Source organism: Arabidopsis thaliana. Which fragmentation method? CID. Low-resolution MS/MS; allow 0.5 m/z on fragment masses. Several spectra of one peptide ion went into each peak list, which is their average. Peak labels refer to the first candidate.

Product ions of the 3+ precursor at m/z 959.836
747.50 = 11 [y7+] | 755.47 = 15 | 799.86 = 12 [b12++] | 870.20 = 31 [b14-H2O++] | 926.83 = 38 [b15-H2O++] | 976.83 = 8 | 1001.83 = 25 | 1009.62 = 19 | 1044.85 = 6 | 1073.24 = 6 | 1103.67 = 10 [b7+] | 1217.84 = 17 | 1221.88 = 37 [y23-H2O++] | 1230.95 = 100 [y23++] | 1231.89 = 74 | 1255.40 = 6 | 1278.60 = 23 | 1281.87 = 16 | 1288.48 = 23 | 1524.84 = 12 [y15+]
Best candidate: (+304.21)-LPMENTLIHSSAGTLTC(+57.02)LSMAGIR
Confidence: very likely
Mods: an iTRAQ 8-plex tag on the N-terminus and carbamidomethylation on C17
Intensity explained: 51%
Organism: Arabidopsis thaliana
Order not fixed by the main ion series: P2-L7, I8-H9, S10-A12, G13-C17, L18-R24